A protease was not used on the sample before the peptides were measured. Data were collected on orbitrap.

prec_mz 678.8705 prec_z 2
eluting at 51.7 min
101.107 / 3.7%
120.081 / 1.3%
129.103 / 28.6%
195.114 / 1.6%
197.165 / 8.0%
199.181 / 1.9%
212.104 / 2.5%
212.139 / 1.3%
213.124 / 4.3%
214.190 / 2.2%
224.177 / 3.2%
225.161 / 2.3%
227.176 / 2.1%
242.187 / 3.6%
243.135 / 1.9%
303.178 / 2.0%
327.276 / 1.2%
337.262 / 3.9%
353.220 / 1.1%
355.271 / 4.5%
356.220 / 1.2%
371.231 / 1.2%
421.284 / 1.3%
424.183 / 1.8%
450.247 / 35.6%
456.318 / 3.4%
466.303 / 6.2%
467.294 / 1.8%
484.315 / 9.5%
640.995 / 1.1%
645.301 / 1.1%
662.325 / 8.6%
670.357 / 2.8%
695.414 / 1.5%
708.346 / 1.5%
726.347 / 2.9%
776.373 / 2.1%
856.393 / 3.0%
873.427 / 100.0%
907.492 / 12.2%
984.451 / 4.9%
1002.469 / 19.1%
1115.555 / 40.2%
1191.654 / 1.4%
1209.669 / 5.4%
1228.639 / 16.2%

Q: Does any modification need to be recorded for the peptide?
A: No modifications to list.

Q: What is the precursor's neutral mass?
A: Mass (neutral) 1355.726 Da, computed as (m/z − 1.00728) × 2.

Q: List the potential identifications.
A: KLLEPNPDQRF
Confidence: firm, 99%

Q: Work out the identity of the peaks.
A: {"a1+": 101.11, "imm(F)": 120.08, "int LL-CO": 199.18, "int PN": 212.10, "a2+": 214.19, "b2-H2O+": 224.18, "b2-NH3+": 225.16, "int LL": 227.18, "b2+": 242.19, "int LE": 243.14, "a3+": 327.28, "b3-H2O+": 337.26, "b3+": 355.27, "int LLE": 356.22, "int PNPD": 424.18, "y3+": 450.25, "a4+": 456.32, "b4-H2O+": 466.30, "b4+": 484.32, "y5-NH3+": 645.30, "y5+": 662.33, "p-NH3++": 670.36, "b6+": 695.41, "int PNPDQR": 708.35, "y6+": 776.37, "y7-NH3+": 856.39, "y7+": 873.43, "b8+": 907.49, "y8-H2O+": 984.45, "y8+": 1002.47, "y9+": 1115.56, "b10+": 1191.65, "y10+": 1228.64}

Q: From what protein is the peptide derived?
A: Serine/threonine-protein kinase 32A (STK32A, Q8WU08), residues 259 to 269.

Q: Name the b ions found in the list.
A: b2, b3, b4, b6, b8 and b10.

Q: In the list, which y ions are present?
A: y3, y5, y6, y7, y8, y9 and y10.

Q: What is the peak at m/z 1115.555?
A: m/z: 1115.555 | Ion: y9+ | Description: the last 9 residues (LEPNPDQRF), charge 1+